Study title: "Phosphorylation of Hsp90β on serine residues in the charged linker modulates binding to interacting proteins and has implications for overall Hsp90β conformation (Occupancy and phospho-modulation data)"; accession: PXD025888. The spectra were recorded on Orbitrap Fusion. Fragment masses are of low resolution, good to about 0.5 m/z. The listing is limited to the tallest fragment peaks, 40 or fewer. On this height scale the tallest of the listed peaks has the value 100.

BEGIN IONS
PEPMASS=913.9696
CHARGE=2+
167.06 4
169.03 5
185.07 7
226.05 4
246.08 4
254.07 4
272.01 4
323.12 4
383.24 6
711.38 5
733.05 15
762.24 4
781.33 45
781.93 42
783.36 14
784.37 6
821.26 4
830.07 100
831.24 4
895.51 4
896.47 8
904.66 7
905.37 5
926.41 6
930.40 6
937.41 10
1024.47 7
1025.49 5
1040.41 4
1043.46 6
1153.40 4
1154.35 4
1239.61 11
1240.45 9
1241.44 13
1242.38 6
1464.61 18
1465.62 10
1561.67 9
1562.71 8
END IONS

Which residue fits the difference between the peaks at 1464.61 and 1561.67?
The residue mass of proline (P) is 97.05, which matches the gap of 97.06.

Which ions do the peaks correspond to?
185.07: y1, 711.38: y6, 937.41: y8, 1024.47: y9, 1239.61: y11, 1464.61: y13, 733.05: y13^2, 1561.67: y14, 781.33: y14^2, 830.07: y15^2, 169.03: b2, 167.06: y1-H2O, 1025.49: y9+i, 1240.45: y11+i, 1465.62: y13+i, 1562.71: y14+i

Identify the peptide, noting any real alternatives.
#1 PAPPPQSQSPEVEQLGR(+10) (prob. 0.99)

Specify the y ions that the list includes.
y1, y6, y8, y9, y11, y13, y14 and y15.